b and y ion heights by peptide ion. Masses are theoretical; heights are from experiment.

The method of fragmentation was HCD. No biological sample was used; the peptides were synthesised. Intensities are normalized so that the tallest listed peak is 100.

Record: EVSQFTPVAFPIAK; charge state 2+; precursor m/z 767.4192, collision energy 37
147.113 ... 5 <y1> / 218.150 ... 29 <y2> / 229.118 ... 15 <b2>
331.234 ... 4 <y3> / 421.760 ... 4 <y8 2+> / 428.287 ... 100 <y4>
444.209 ... 2 <b4> / 575.355 ... 19 <y5> / 591.277 ... 2 <b5>
646.392 ... 15 <y6> / 692.325 ... 1 <b6> / 745.461 ... 3 <y7>
842.513 ... 31 <y8> / 943.561 ... 10 <y9> / 1090.630 ... 6 <y10>
1218.688 ... 1 <y11> / 1305.720 ... 1 <y12>

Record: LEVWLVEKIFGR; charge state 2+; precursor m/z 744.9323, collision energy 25
175.119 ... 5 <y1> / 232.140 ... 10 <y2> / 243.134 ... 54 <b2>
342.202 ... 38 <b3> / 379.209 ... 22 <y3> / 481.295 ... 7 <y8 2+>
492.293 ... 21 <y4> / 528.282 ... 33 <b4> / 574.335 ... 59 <y9 2+>
620.388 ... 30 <y5> / 623.869 ... 100 <y10 2+> / 641.366 ... 26 <b5>
688.390 ... 20 <y11 2+> / 740.434 ... 19 <b6> / 749.430 ... 60 <y6>
848.499 ... 78 <y7> / 869.477 ... 9 <b7> / 961.583 ... 55 <y8>
997.572 ... 3 <b8> / 1110.656 ... 11 <b9> / 1147.662 ... 43 <y9>
1246.731 ... 15 <y10> / 1257.724 ... 5 <b10>

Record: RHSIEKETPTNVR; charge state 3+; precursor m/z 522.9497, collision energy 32
175.119 ... 6 <y1> / 293.669 ... 22 <y5 2+> / 294.167 ... 11 <b2>
312.167 ... 9 <b5 2+> / 344.193 ... 8 <y6 2+> / 376.214 ... 8 <b6 2+>
381.199 ... 6 <b3> / 388.230 ... 3 <y3> / 440.735 ... 41 <b7 2+>
472.762 ... 7 <y8 2+> / 489.278 ... 13 <y4> / 491.259 ... 29 <b8 2+>
494.283 ... 20 <b4> / 586.331 ... 100 <y5> / 623.326 ... 48 <b5>
687.378 ... 43 <y6> / 705.870 ... 4 <y12 2+> / 751.421 ... 18 <b6>
816.421 ... 33 <y7> / 880.464 ... 5 <b7> / 944.516 ... 5 <y8>

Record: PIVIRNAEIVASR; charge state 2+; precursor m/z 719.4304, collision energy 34
175.119 ... 91 <y1> / 211.144 ... 100 <b2> / 262.151 ... 14 <y2>
310.213 ... 69 <b3> / 333.188 ... 15 <y3> / 423.297 ... 8 <b4>
432.257 ... 13 <y4> / 447.264 ... 43 <b8 2+> / 503.806 ... 37 <b9 2+>
508.286 ... 8 <y9 2+> / 545.341 ... 49 <y5> / 553.340 ... 10 <b10 2+>
564.828 ... 11 <y10 2+> / 579.398 ... 24 <b5> / 588.859 ... 4 <b11 2+>
614.362 ... 14 <y11 2+> / 632.375 ... 4 <b12 2+> / 670.904 ... 10 <y12 2+>
674.383 ... 13 <y6> / 693.441 ... 6 <b6> / 745.420 ... 22 <y7>
764.478 ... 6 <b7> / 859.463 ... 65 <y8> / 893.520 ... 75 <b8>
1006.604 ... 46 <b9> / 1015.564 ... 3 <y9> / 1105.673 ... 29 <b10>
1176.710 ... 19 <b11> / 1263.742 ... 22 <b12>

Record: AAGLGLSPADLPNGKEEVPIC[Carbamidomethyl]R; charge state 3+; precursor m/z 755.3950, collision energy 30
143.081 ... 17 <b2> / 175.119 ... 24 <y1> / 200.103 ... 61 <b3>
313.187 ... 18 <b4> / 370.208 ... 20 <b5> / 483.293 ... 10 <b6>
545.286 ... 53 <y4> / 601.303 ... 10 <y10 2+> / 644.355 ... 13 <y5>
649.830 ... 42 <y11 2+> / 706.372 ... 41 <y12 2+> / 746.394 ... 17 <b16 2+>
773.397 ... 9 <y6> / 799.404 ... 25 <y14 2+> / 847.930 ... 100 <y15 2+>
891.446 ... 81 <y16 2+> / 902.440 ... 21 <y7> / 947.988 ... 19 <y17 2+>
976.499 ... 71 <y18 2+> / 1061.552 ... 12 <y20 2+> / 1201.599 ... 19 <y10>
1298.652 ... 47 <y11>

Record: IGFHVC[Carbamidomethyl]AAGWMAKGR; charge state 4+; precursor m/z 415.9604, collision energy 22
171.113 ... 2 <b2> / 175.119 ... 1 <y1> / 216.140 ... 1 <y4 2+>
232.140 ... 1 <y2> / 277.658 ... 1 <b5 2+> / 281.660 ... 1 <y5 2+>
357.673 ... 1 <b6 2+> / 360.235 ... 2 <y3> / 369.844 ... 1 <y10 3+>
374.700 ... 1 <y6 2+> / 402.867 ... 1 <y11 3+> / 403.211 ... 3 <y7 2+>
431.272 ... 5 <y4> / 438.729 ... 2 <y8 2+> / 448.553 ... 11 <y12 3+>
455.240 ... 1 <b4> / 474.248 ... 3 <y9 2+> / 497.576 ... 10 <y13 3+>
516.583 ... 100 <y14 3+> / 554.263 ... 7 <y10 2+> / 562.313 ... 3 <y5>
603.797 ... 7 <y11 2+> / 672.327 ... 2 <y12 2+> / 748.392 ... 1 <y6>
805.414 ... 1 <y7> / 876.451 ... 1 <y8>

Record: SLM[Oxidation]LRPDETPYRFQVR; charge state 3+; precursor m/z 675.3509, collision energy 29
175.119 ... 42 <y1> / 201.123 ... 17 <b2> / 353.211 ... 3 <y5 2+>
479.737 ... 5 <b8 2+> / 483.269 ... 21 <y7 2+> / 533.793 ... 100 <y8 2+>
549.314 ... 10 <y4> / 598.315 ... 79 <y9 2+> / 617.344 ... 7 <b5>
660.319 ... 4 <b11 2+> / 704.354 ... 39 <y11 2+> / 829.424 ... 28 <b7>
838.947 ... 4 <y13 2+> / 875.933 ... 9 <b14 2+> / 925.467 ... 12 <b15 2+>
958.466 ... 27 <b8> / 1059.514 ... 8 <b9>